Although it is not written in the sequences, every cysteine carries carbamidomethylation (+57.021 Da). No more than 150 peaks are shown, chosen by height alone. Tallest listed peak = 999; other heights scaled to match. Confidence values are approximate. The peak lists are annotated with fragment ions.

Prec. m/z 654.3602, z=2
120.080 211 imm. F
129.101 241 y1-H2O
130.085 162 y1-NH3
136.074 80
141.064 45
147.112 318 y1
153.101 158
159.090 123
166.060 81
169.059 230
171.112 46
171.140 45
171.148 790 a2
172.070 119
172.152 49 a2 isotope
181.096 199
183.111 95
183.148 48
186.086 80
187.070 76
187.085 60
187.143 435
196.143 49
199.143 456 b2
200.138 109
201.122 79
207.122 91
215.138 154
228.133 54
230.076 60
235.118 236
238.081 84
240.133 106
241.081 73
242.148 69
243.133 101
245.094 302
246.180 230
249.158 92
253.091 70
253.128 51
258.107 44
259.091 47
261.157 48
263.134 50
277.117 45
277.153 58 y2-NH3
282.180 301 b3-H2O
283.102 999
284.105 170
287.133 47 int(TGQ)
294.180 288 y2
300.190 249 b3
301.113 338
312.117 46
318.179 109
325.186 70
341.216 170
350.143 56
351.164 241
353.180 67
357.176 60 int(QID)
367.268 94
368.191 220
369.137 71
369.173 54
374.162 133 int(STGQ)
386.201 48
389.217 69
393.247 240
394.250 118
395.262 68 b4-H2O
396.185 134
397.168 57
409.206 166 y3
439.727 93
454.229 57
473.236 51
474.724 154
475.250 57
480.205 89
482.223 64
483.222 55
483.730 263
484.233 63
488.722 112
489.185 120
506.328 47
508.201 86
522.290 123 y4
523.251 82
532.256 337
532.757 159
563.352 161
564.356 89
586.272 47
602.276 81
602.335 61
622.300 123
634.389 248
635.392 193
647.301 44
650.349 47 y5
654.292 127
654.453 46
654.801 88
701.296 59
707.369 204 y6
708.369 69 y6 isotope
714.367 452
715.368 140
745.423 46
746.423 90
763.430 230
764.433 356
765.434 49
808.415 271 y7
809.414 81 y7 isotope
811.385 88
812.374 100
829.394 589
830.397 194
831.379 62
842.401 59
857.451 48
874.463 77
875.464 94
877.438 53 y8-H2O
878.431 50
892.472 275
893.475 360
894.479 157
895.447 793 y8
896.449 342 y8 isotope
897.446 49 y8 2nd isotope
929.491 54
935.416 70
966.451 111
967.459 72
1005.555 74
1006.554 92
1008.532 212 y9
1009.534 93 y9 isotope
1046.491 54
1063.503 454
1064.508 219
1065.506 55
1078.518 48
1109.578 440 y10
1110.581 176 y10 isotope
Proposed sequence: VVTISTGQIDFK
Estimated confidence: 0.99
Monoisotopic mass: 1306.7133 Da
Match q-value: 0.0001
Source protein: Thioesterase superfamily protein (Fjoh_2108, A5FI31)
Residues: 55-66
Measured neutral mass: 1306.706 Da
Order not fixed by the main ion series: none

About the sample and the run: The sample material stems from Flavobacterium johnsoniae UW101. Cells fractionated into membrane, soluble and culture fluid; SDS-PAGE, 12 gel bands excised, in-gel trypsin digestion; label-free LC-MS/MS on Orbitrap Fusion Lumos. The peptides result from digestion with trypsin. What were the spectra measured on? Orbitrap Fusion Lumos.